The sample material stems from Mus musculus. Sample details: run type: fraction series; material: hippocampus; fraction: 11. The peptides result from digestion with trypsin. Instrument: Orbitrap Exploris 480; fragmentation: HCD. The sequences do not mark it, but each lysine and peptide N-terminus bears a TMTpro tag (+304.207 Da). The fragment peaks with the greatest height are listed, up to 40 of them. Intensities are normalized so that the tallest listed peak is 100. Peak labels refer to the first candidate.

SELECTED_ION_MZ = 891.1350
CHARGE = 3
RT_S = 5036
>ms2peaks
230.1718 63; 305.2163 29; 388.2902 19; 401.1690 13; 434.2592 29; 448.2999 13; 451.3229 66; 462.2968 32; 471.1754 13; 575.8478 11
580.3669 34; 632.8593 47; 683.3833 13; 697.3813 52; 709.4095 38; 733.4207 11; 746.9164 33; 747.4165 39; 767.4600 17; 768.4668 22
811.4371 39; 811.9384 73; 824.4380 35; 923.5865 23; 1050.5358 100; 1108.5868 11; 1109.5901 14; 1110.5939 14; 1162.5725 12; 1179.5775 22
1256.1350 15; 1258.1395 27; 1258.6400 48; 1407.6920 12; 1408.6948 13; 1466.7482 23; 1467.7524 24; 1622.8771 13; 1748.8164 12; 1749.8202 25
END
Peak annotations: y(6) (1050.5358), b(9) 2+ iso1 (811.9384), y(1) (451.3229), b(7) 2+ (697.3813), b(6) 2+ (632.8593), b(8) 2+ iso1 (747.4165), b(9) 2+ (811.4371), y(3) (709.4095), y(4) (824.4380), y(2) (580.3669), b(8) 2+ (746.9164), b(3) 2+ (462.2968), b(1) (434.2592), tag ion (305.2163), b(3) (923.5865), y(7) (1179.5775), y(9) iso1 (1408.6948), internal PEDE (471.1754), y(12) (1748.8164), y(9) (1407.6920)
Best candidate: EGKPEDEVEPEDEEK - high
Modified residues: only the fixed ones | Calculated monoisotopic mass: 2670.3694 Da | Bond coverage: 10 of 14 | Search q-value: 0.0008 | Stretches of unproven order: G2-K3, P4-D6, P10-E11